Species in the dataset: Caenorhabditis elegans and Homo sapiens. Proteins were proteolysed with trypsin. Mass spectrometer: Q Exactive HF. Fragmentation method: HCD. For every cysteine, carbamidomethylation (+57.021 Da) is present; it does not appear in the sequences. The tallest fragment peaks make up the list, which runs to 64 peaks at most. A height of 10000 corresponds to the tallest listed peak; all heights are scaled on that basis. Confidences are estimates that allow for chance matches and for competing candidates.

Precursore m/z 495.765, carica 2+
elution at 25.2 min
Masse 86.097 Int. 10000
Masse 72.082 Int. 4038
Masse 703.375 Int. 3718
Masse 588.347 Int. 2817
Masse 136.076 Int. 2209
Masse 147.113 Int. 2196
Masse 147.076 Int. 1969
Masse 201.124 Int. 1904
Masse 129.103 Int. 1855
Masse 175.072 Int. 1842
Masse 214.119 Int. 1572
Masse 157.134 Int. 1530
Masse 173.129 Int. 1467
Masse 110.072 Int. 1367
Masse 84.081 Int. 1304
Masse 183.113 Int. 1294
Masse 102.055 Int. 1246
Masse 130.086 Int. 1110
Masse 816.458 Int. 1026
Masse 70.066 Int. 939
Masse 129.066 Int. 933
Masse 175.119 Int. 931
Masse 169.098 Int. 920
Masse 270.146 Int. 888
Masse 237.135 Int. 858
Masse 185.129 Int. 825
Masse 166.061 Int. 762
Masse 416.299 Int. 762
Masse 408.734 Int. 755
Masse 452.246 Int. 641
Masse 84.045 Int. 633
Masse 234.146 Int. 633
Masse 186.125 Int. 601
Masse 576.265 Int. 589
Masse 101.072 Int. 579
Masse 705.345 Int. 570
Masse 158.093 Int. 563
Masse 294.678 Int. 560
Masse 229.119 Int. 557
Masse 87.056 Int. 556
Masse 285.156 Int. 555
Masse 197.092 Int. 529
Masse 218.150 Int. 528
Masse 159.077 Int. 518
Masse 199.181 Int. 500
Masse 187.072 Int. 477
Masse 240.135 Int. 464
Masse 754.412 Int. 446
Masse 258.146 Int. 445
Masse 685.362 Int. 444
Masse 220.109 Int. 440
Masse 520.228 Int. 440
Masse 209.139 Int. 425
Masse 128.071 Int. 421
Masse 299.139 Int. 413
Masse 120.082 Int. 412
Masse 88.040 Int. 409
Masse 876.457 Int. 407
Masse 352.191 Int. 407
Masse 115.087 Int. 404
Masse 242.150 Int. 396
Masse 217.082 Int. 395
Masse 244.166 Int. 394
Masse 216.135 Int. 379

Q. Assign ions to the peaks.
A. y1 147.113 | y3 416.299 | y5 588.347 | y5++ 294.678 | y6 703.375 | y6++ 352.191 | y7 816.458 | y7++ 408.734 | y8++ 452.246 | b2 175.072 | y1-H2O 129.103 | y1-NH3 130.086 | y6-H2O 685.362 | b3-H2O 270.146 | a2 147.076 | internal SL-CO 173.129 | internal SL-H2O 183.113 | internal SL 201.124 | internal LD 229.119 | imm(K-NH3) 84.081 | imm(L/I) 86.097 | imm(D) 88.040

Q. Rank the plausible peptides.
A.
1. SSLDGDRLK	confident, 99%